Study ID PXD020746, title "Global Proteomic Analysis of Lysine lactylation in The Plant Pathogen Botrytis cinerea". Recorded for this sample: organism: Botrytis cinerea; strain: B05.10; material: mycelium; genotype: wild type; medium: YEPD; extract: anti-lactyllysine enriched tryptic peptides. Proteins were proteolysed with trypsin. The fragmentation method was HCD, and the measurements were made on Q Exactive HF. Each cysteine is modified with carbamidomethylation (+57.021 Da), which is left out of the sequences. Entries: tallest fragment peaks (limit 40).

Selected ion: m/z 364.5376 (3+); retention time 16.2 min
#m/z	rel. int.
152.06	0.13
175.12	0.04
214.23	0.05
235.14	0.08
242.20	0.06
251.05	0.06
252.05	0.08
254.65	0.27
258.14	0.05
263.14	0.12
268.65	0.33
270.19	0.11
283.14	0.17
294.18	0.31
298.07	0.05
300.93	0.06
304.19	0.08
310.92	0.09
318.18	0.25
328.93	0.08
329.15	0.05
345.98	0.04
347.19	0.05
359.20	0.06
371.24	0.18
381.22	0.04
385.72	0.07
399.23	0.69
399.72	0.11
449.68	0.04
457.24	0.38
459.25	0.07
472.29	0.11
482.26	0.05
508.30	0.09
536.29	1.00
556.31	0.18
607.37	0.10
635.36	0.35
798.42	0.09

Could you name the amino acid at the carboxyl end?
K (lysine).

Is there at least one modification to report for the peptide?
The answer is no.

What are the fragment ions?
[(294.18, "y2 +FK"), (457.24, "y3 +Y"), (556.31, "y4 +V"), (347.19, "y5^2 +H"), (270.19, "b2 +RL"), (399.23, "b3 +E"), (536.29, "b4 +H"), (268.65, "b4^2"), (635.36, "b5 +V"), (318.18, "b5^2"), (798.42, "b6 +Y"), (399.72, "b6^2"), (459.25, "y7-H2O^2"), (381.22, "b3-H2O"), (242.20, "a2"), (371.24, "a3"), (508.30, "a4"), (607.37, "a5"), (235.14, "int(VY-CO)"), (263.14, "int(VY)")]

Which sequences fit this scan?
RLEHVYFK
Reliability: 0.99

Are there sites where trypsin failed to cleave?
1, on the C-terminal side of R1.